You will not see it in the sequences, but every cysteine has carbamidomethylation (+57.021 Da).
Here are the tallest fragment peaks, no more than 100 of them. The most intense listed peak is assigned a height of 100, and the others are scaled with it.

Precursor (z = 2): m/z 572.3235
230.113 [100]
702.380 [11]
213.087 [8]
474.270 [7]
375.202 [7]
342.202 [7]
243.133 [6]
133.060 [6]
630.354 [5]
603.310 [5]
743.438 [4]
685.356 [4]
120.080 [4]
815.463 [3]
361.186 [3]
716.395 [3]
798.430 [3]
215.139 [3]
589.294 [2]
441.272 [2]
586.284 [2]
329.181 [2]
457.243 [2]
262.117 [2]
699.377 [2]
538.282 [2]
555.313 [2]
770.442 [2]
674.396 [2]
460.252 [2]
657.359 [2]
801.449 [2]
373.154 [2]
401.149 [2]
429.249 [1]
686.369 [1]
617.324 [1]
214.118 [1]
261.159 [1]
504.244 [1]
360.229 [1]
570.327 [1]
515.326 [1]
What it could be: {"IEVVNFLVPN": "99%"}
Calculated monoisotopic mass: 1142.6336 Da
Precursor error: -1.0 ppm
Intensity explained: 81%
Cleavages seen: 8 of 9
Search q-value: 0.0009
From protein: Erlin-2 (ERLIN2, O94905)
Species: Homo sapiens
Neutral mass: 1142.632 Da
Peptide ends: one end was not made by the enzyme
Interpreted peaks: {"120.08": "imm. F", "133.06": "y1", "213.09": "y2-17", "214.12": "int VN", "215.14": "a2", "230.11": "y2", "243.13": "b2", "261.16": "int FL", "262.12": "int NF", "329.18": "y3", "342.20": "b3", "360.23": "int FLV", "361.19": "int VNF", "375.20": "int NFL", "441.27": "b4", "460.25": "int VVNF", "474.27": "int VNFL", "538.28": "b5-17", "555.31": "b5", "685.36": "b6-17", "702.38": "b6", "798.43": "b7-17", "815.46": "b7"}

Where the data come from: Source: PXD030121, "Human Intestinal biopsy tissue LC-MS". Sample species: Homo sapiens. Sample details: material: colon biopsy tissue; clinical group: severe ulcerative colitis; treatment: none (no infliximab history). The sample was digested using trypsin. Spectra were recorded on Orbitrap Exploris 480 using HCD fragmentation.